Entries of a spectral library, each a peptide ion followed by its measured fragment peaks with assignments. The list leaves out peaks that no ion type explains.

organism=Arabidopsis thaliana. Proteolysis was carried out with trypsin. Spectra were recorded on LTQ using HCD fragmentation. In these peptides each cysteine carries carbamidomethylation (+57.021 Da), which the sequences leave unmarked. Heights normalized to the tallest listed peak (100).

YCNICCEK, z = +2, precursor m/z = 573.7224
129.10 29 y1-H2O
130.09 10 y1-NH3
133.04 16 Imm-C(cam)
136.08 100 Imm-Y
147.11 26 y1
258.14 12 y2-H2O
276.16 15 y2
296.11 7 a2
324.10 17 b2
436.19 17 y3
438.14 7 b3
483.68 5 y7-NH3++
596.22 25 y4
709.30 11 y5
823.34 33 y6
983.38 12 y7
Probability: 0.99

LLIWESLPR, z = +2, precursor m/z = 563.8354
102.05 4 Imm-E
159.09 14 Imm-W
173.13 2 int SL-CO
175.12 7 y1
199.18 100 a2
201.12 6 int SL
227.17 88 b2
255.14 11 y2-NH3
272.17 22 y2
300.17 10 int IW
340.26 5 b3
368.23 2 y3-NH3
385.25 5 y3
385.69 5 y6-NH3++
394.21 4 y6++
472.29 30 y4
601.33 45 y5
787.41 76 y6
900.49 45 y7
1013.57 5 y8
Probability: 0.99

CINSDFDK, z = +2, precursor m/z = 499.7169
120.08 71 Imm-F
129.10 36 y1-H2O
130.09 17 y1-NH3
133.04 23 a1
147.11 28 y1
246.13 100 a2
262.14 14 y2
274.12 8 b2
317.11 5 int NSD
409.21 13 y3
490.71 5 parent-H2O++
524.24 7 y4
611.27 8 y5
708.28 9 y6-NH3
725.31 35 y6
838.39 6 y7
Probability: 0.99

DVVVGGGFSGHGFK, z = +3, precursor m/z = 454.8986
110.07 23 Imm-H
120.08 82 Imm-F
129.10 69 y1-H2O
130.09 20 y1-NH3
147.11 44 y1
187.11 100 a2
215.10 41 b2
314.17 8 b3
475.73 18 y10++
525.26 8 y11++
545.28 6 y5
950.44 25 y10
Probability: 0.99